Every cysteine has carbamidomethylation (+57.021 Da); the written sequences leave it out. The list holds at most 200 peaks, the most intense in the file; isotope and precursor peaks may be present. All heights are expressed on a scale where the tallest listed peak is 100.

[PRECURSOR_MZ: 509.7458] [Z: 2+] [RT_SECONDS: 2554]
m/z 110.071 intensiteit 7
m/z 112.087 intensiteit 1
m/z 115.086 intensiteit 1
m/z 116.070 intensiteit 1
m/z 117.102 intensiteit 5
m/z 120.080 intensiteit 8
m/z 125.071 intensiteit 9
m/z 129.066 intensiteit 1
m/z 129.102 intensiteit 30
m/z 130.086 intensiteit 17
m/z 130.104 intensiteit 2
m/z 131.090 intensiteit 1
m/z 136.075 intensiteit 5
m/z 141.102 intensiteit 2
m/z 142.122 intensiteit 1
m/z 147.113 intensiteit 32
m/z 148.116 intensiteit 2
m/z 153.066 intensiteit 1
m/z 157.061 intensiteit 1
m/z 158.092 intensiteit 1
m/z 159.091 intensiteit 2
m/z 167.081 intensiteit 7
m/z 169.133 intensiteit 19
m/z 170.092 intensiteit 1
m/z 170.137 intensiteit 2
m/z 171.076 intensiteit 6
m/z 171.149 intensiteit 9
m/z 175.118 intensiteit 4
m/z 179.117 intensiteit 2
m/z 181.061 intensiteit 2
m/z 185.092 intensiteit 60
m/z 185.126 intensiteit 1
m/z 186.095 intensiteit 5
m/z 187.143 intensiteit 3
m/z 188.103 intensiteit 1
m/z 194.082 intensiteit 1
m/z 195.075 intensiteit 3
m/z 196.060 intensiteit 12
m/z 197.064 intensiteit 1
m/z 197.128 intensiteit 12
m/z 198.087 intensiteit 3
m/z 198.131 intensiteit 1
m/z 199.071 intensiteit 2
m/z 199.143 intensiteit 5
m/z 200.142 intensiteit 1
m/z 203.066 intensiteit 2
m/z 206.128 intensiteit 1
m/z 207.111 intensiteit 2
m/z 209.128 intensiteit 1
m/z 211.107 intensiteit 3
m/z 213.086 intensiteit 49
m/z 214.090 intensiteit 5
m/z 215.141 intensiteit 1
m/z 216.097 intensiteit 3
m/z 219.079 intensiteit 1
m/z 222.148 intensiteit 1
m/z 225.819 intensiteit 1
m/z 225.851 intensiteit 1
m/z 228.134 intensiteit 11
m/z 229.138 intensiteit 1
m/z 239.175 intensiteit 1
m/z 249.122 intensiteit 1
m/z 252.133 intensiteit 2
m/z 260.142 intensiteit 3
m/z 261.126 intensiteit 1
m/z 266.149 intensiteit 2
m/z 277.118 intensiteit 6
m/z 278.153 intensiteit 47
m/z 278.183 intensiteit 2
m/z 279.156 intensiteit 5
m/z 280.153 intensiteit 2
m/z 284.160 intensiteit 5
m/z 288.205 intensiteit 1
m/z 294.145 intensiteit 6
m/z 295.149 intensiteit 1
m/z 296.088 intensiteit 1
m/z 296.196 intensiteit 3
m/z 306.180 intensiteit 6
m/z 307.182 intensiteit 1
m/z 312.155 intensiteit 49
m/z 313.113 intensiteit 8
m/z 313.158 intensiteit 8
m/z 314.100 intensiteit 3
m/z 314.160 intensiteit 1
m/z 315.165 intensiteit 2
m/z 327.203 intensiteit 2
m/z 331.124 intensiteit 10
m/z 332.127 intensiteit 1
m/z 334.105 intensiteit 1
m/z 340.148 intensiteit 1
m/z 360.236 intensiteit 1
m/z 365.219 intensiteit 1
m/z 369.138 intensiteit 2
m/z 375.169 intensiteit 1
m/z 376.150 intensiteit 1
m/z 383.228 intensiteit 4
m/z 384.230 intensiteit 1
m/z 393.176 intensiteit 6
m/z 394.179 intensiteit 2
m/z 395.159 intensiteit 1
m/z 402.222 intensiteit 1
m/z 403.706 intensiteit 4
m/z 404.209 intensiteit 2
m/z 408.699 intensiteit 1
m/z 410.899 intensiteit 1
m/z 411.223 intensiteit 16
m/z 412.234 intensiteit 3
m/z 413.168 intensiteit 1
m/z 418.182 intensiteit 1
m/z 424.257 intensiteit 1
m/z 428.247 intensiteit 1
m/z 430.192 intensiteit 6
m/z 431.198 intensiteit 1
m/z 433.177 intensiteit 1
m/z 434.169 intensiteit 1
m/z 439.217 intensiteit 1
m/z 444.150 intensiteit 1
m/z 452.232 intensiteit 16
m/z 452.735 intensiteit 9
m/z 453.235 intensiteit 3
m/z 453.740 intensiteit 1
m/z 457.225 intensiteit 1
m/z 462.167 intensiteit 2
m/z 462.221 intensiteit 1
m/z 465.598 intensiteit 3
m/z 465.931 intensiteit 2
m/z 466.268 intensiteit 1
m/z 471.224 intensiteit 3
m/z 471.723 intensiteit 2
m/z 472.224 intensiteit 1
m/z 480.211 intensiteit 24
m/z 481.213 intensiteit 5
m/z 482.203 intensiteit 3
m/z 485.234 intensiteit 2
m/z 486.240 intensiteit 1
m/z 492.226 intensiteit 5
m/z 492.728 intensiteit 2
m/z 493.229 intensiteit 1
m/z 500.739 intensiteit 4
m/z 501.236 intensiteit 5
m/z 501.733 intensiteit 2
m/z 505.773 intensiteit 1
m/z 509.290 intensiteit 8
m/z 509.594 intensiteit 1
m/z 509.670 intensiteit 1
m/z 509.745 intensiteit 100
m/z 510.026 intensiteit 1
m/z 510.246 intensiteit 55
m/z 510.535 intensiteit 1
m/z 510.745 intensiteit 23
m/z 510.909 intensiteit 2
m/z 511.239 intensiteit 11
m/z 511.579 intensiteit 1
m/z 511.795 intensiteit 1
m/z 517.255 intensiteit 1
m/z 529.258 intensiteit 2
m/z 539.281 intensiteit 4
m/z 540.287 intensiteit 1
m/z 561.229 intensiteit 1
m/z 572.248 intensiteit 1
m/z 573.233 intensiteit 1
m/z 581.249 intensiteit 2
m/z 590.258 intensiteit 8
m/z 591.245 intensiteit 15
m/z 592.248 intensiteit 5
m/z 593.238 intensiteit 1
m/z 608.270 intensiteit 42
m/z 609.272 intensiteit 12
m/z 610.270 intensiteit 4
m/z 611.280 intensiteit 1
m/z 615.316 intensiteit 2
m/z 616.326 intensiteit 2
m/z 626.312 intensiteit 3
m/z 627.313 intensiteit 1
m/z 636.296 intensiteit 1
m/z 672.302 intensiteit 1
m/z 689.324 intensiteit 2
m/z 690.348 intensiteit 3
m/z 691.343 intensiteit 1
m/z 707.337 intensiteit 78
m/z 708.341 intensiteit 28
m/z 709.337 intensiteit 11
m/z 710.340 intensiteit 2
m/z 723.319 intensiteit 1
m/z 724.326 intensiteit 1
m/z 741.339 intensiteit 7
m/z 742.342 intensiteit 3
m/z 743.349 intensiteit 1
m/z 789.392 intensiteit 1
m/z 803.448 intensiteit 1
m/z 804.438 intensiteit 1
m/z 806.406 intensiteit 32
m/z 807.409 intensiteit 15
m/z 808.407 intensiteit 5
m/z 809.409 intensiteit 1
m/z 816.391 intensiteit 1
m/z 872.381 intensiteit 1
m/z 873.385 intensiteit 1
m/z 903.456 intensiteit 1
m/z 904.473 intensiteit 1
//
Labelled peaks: p++ (509.745) | y6+ (707.337) | a2+ (185.092) | p++ 13C (510.246) | b3+ (312.155) | b2+ (213.086) | y2+ (278.153) | y5+ (608.270) | y1+ (147.113) | y7+ (806.406) | y1-H2O+ (129.102) | y6+ 13C (708.341) | y4+ (480.211) | p++ 13C2 (510.745) | internal-PV-CO (169.133) | y1-NH3+ (130.086) | b4+ (411.223) | y8++ (452.232) | y5-NH3+ (591.245) | y7+ 13C (807.409) | internal-PV (197.128) | y5+ 13C (609.272) | internal-VQ (228.134) | y6+ 13C2 (709.337) | internal-QSD (331.124) | internal-VV-CO (171.149) | y8++ 13C (452.735) | y5-H2O+ (590.258) | b3+ 13C (313.158) | internal-QSD-H2O (313.113) | b7+ (741.339) | b3-H2O+ (294.145) | y3+ (393.176) | internal-VQSD (430.192) | y2+ 13C (279.156) | y7+ 13C2 (808.407) | b2+ 13C (214.090) | y4+ 13C (481.213) | p-NH3++ (501.236) | a2+ 13C (186.095) | internal-VV (199.143) | y5-NH3+ 13C (592.248) | a3+ (284.160) | y7++ (403.706) | b5+ (539.281) | y5+ 13C2 (610.270) | p-H2O++ (500.739) | a4+ (383.228) | b6+ (626.312) | b2-H2O+ (195.075) | y2-H2O+ (260.142) | internal-QS (216.097) | b7+ 13C (742.342) | y8++ 13C2 (453.235) | internal-QS-H2O (198.087) | internal-PVV (296.196) | internal-VVQ (327.203) | y6+ 13C3 (710.340) | y1+ 13C (148.116) | y7++ 13C (404.209) | internal-PV-CO 13C (170.137) | y6-H2O+ (689.324) | internal-SD (203.066) | y3+ 13C (394.179) | internal-QSDM (462.167) | y1-H2O+ 13C (130.104) | p-NH3++ 13C (501.733) | internal-VQS (315.165) | internal-QSD 13C (332.127) | b8+ (872.381) | b5+ 13C (540.287) | internal-VQSD 13C (431.198) | b6+ 13C (627.313) | internal-SDM (334.105) | y7+ 13C3 (809.409) | b3-H2O+ 13C (295.149) | internal-PV 13C (198.131) | internal-VQ 13C (229.138) | y8+ (903.456) | internal-PVVQ (424.257) | b3+ 13C2 (314.160) | b7+ 13C2 (743.349) | y1-NH3+ 13C (131.090) | internal-QS-CO (188.103) | y3-H2O+ (375.169) | a4+ 13C (384.230) | y2-NH3+ (261.126) | b8+ 13C (873.385) | y3-NH3+ (376.150) | y8++ 13C3 (453.740)
Best hit: DPVVQSDMK
Estimated confidence: very high, 99%
Formula: C42H71N11O16S
Cleavages seen: 8 of 8
Source protein: Heat shock 70 kDa protein 1A (HSPA1A, P0DMV8)
Peptide ends: one end was not made by the enzyme

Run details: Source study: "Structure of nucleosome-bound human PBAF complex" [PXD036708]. In terms of species, the sample is from Homo sapiens. The sample: strain: Expi293F; material: purified recombinant PBAF complex bound to acetylated nucleosome; treatment: DSS cross-linking with ADP-BeF3. For digestion, trypsin was used. Spectra were acquired by HCD fragmentation; the instrument was Q Exactive.